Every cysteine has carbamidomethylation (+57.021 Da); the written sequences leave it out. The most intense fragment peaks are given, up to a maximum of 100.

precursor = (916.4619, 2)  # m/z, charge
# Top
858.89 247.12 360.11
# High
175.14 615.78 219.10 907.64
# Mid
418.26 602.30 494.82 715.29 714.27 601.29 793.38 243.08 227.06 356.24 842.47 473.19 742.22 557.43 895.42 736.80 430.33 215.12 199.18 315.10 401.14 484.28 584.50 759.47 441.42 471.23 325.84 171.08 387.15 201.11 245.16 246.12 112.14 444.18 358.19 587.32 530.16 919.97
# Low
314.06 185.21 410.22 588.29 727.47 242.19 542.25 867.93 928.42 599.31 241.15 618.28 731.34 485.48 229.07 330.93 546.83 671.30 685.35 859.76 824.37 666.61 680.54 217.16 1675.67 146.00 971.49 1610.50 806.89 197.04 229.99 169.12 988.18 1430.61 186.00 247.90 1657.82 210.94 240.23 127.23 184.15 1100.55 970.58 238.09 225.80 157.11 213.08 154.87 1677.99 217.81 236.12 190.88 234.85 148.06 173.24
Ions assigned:
| m/z | ion |
|---|---|
| 175.14 | y1 |
| 418.26 | y3 |
| 618.28 | y5 |
| 731.34 | y6 |
| 430.33 | y7(2+) |
| 494.82 | y8(2+) |
| 615.78 | y10(2+) |
| 680.54 | y11(2+) |
| 793.38 | y13(2+) |
| 858.89 | y14(2+) |
| 247.12 | b2 |
| 360.11 | b3 |
| 473.19 | b4 |
| 602.30 | b5 |
| 715.29 | b6 |
| 1657.82 | b14 |
| 157.11 | y1-H2O |
| 401.14 | y3-NH3 |
| 601.29 | y5-NH3 |
| 714.27 | y6-NH3 |
| 842.47 | y7-NH3 |
| 970.58 | y8-H2O |
| 971.49 | y8-NH3 |
| 1100.55 | y9-NH3 |
| 229.07 | b2-H2O |
| 219.10 | a2 |
| 907.64 | p-H2O(2+) |
Sequence: DMLLELEEQLAESRR
Certainty: 99%
Formula: C76H130N22O28S
Calculated mass: 1830.9146 Da
Mass error: -2.9 ppm
Matched intensity: 61%
Bonds covered: 12 of 14
Stretches of unproven order: A11-E12, S13-R14

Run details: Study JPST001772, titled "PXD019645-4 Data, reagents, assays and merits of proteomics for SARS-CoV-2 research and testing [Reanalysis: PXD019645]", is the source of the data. Digestion: trypsin. Acquired on Orbitrap Fusion Lumos. The fragment scans are low resolution (about ±0.5 m/z).